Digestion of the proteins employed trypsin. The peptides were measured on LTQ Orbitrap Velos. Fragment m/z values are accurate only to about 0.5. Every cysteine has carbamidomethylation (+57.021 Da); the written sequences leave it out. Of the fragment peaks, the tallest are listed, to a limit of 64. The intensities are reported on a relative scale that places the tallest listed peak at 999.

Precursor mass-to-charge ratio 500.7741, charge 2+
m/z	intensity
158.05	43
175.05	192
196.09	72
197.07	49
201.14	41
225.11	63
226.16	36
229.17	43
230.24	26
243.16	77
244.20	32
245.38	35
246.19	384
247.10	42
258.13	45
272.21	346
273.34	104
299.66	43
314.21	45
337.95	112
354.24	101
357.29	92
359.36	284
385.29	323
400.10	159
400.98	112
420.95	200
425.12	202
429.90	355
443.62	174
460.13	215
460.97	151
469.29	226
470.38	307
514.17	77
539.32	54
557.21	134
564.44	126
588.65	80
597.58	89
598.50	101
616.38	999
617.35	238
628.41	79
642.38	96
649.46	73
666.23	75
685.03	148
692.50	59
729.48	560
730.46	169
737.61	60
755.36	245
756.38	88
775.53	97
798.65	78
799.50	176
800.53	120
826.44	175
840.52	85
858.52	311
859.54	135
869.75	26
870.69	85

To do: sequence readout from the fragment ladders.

For the precursor at m/z 500.7741 in charge state 2+, the neutral mass is 999.534 Da.

y ions read from the C-terminal end; the starting point is water plus a proton (19.018):
y1 175.05: +156.03 = R
y2 246.19: +71.14 = A
y3 359.36: +113.17 = L/I
y5 616.38: +257.02 = maybe A + W, or C(+57.02) + P, or E + K/Q, or R + T; order not shown
y6 729.48: +113.10 = L/I
y7 858.52: +129.04 = E
Remainder from the last y ion to MH+: 142.02 = possibly A + A

b-ion ladder, read starting at the N-terminus, from a single proton (1.007):
b(n) 272.21: +271.20 = maybe D + R; order not shown
b(n) 385.29: +113.08 = L/I
b(n) 514.17: +128.88 = E
b(n) 642.38: +128.21 = K/Q
b(n) 755.36: +112.98 = L/I
b(n) 826.44: +71.08 = A
Step from the last b ion to MH+ less water: 156.09 = R

These steps get as far as {142.02}ELE(K/Q)LAR, leaving the gaps open. L = Leu or Ile.

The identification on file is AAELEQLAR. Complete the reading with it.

Gap 142.02 -> AA (142.074)
Peptide mass: 999.535 Da (calculated).

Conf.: firm
What each peak is:
175.05 → y1+
246.19 → y2+
359.36 → y3+
616.38 → y5+
729.48 → y6+
858.52 → y7+
429.90 → y7++
272.21 → b3+
385.29 → b4+
514.17 → b5+
642.38 → b6+
755.36 → b7+
826.44 → b8+
158.05 → y1-NH3+
229.17 → y2-NH3+
840.52 → y7-H2O+
357.29 → a4+
617.35 → y5+ M+1
730.46 → y6+ M+1
756.38 → b7+ M+1
859.54 → y7+ M+1